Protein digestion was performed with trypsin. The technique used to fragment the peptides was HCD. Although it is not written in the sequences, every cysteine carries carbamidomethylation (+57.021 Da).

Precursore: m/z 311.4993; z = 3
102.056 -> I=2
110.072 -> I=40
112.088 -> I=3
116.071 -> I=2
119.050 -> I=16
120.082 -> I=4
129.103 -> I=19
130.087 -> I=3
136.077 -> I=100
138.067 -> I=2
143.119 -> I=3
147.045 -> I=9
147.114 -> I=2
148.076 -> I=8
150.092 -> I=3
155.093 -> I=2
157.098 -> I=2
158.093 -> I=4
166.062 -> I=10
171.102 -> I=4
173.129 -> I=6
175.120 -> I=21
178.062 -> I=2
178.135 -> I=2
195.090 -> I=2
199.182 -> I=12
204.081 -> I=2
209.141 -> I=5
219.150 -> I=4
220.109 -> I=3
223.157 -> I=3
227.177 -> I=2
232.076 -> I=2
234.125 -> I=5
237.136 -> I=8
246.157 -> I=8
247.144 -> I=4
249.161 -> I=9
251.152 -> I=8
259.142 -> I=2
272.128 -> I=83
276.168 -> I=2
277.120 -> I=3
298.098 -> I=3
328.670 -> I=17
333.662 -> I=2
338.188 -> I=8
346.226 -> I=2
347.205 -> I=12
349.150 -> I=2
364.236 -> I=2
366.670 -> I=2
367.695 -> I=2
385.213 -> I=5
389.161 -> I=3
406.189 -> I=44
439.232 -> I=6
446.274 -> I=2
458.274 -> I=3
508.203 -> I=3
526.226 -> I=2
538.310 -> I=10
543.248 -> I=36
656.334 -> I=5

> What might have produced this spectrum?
{"YLLHCAR": "almost certain, 99%"}

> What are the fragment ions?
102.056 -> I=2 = n/a
110.072 -> I=40 = immonium H
112.088 -> I=3 = immonium R-NH3
116.071 -> I=2 = n/a
119.050 -> I=16 = n/a
120.082 -> I=4 = n/a
129.103 -> I=19 = n/a
130.087 -> I=3 = n/a
136.077 -> I=100 = immonium Y
138.067 -> I=2 = n/a
143.119 -> I=3 = n/a
147.045 -> I=9 = n/a
147.114 -> I=2 = n/a
148.076 -> I=8 = n/a
150.092 -> I=3 = n/a
155.093 -> I=2 = n/a
157.098 -> I=2 = n/a
158.093 -> I=4 = y1-NH3
166.062 -> I=10 = n/a
171.102 -> I=4 = n/a
173.129 -> I=6 = n/a
175.120 -> I=21 = y1
178.062 -> I=2 = n/a
178.135 -> I=2 = n/a
195.090 -> I=2 = n/a
199.182 -> I=12 = internal-LL-CO
204.081 -> I=2 = internal-CA-CO
209.141 -> I=5 = n/a
219.150 -> I=4 = n/a
220.109 -> I=3 = n/a
223.157 -> I=3 = internal-LH-CO
227.177 -> I=2 = internal-LL
232.076 -> I=2 = internal-CA
234.125 -> I=5 = n/a
237.136 -> I=8 = n/a
246.157 -> I=8 = y2
247.144 -> I=4 = n/a
249.161 -> I=9 = a2
251.152 -> I=8 = internal-LH
259.142 -> I=2 = n/a
272.128 -> I=83 = y4^2+
276.168 -> I=2 = n/a
277.120 -> I=3 = n/a
298.098 -> I=3 = internal-HC
328.670 -> I=17 = y5^2+
333.662 -> I=2 = n/a
338.188 -> I=8 = n/a
346.226 -> I=2 = n/a
347.205 -> I=12 = n/a
349.150 -> I=2 = n/a
364.236 -> I=2 = internal-LLH
366.670 -> I=2 = n/a
367.695 -> I=2 = n/a
385.213 -> I=5 = y6^2+
389.161 -> I=3 = y3-NH3
406.189 -> I=44 = y3
439.232 -> I=6 = n/a
446.274 -> I=2 = n/a
458.274 -> I=3 = n/a
508.203 -> I=3 = n/a
526.226 -> I=2 = y4-NH3
538.310 -> I=10 = n/a
543.248 -> I=36 = y4
656.334 -> I=5 = y5

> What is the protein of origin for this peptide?
Solute carrier family 22 member 7 (SLC22A7, Q9Y694), residues 297 to 303.

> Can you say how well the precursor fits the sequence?
Using the theoretical m/z of 311.4972, one obtains an error of +6.7 ppm.